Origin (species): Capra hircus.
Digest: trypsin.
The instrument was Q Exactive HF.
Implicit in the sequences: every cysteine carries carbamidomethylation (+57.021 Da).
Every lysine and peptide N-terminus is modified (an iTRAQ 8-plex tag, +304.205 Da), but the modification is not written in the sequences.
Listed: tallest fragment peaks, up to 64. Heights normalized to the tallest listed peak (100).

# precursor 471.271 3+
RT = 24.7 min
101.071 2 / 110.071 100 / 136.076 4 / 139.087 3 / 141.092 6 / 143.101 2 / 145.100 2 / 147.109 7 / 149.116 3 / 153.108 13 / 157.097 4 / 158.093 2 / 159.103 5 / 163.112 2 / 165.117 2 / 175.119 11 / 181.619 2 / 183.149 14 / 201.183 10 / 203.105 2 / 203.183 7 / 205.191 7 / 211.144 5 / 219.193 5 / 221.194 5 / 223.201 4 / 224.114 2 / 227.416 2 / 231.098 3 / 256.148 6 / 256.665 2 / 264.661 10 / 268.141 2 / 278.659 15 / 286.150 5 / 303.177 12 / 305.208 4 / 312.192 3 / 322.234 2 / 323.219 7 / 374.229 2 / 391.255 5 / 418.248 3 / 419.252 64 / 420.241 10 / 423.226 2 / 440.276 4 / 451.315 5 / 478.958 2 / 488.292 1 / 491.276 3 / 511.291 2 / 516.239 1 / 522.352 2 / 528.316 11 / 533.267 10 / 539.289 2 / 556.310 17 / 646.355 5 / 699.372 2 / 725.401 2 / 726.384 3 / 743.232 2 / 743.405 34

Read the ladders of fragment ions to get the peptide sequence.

The neutral mass of the precursor (m/z 471.271, 3+) is 1410.791 Da.

The y ions, taken from the C-terminus, build up from water plus a proton (19.018):
y1 175.119: +156.101 = R
y2 303.177: +128.058 = Q
y4 533.267: +230.090 = a mass that would fit E + T, or M + V
y5 646.355: +113.088 = L/I
y6 743.405: +97.050 = P
Taking the last y ion from MH+ leaves 668.39 = a gap of unknown composition

b-ion series, N-terminus onward, starting at 1.007 (a proton):
b1 419.252: +418.245 = N with the terminal +304.21
b2 556.310: +137.058 = H

Joining the ladders at b 556.310 and y 743.405: 113.09 = L/I

Combined: NHLPL(230.090 Da)QR. These steps give only the mass of each gap. Each L may be isoleucine.

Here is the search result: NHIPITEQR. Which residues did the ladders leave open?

230.090 = TE (calculated 230.090)
Calculated mass 1410.789 Da; observed 1410.791 Da.

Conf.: 99%
Explained peaks: immonium Q 101.071 | immonium H 110.071 | y1-NH3 158.093 | y1 175.119 | int. IP-CO 183.149 | int. TE-CO 203.105 | int. IP 211.144 | int. TE 231.098 | b2^2+ 278.659 | y2-NH3 286.150 | y2 303.177 | int. PIT 312.192 | a1 391.255 | b1 419.252 | y7-NH3^2+ 420.241 | b5^2+ 440.276 | y4-NH3 516.239 | a2 528.316 | y4 533.267 | b2-NH3 539.289 | b2 556.310 | y5 646.355 | y6-H2O 725.401 | y6-NH3 726.384 | y6 743.405